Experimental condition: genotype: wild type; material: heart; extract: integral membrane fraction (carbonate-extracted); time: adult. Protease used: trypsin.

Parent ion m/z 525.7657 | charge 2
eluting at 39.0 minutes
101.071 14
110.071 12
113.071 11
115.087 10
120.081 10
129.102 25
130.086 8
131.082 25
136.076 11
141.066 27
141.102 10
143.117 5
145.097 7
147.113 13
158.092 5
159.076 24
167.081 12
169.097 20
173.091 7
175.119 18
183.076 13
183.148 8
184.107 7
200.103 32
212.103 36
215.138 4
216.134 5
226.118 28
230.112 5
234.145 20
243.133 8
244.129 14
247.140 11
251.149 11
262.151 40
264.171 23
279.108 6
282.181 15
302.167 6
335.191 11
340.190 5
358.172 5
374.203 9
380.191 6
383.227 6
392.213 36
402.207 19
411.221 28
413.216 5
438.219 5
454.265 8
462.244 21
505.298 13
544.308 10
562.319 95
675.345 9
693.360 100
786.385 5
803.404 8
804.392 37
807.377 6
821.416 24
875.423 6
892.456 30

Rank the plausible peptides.
GTAQMGLGTSK
Conf.: confident, 99%

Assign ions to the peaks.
{"693.360": "y7+", "562.319": "y6+", "804.392": "y8-NH3+", "212.103": "b3-H2O+", "392.213": "y4+", "200.103": "int AQ", "892.456": "y9+", "141.066": "b2-H2O+", "129.102": "y1-H2O+", "131.082": "a2+", "159.076": "b2+", "821.416": "y8+", "234.145": "y2+", "402.207": "y8-H2O++", "101.071": "Imm-Q", "505.298": "y5+", "147.113": "y1+", "335.191": "y3+", "544.308": "y6-H2O+", "675.345": "y7-H2O+", "374.203": "y4-H2O+", "803.404": "y8-H2O+", "130.086": "y1-NH3+", "145.097": "int TA-CO", "173.091": "int TA", "875.423": "y9-NH3+", "358.172": "b4+", "216.134": "y2-H2O+", "230.112": "b3+", "438.219": "y9-NH3++"}

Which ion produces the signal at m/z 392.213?
The peak at m/z 392.213 is y4+: the last 4 residues (GTSK), charge 1+.

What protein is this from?
Perilipin-4 (Plin4, O88492), residues 378 to 388.

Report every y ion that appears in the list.
y1, y2, y3, y4, y5, y6, y7, y8 and y9.

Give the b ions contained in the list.
b2, b3 and b4.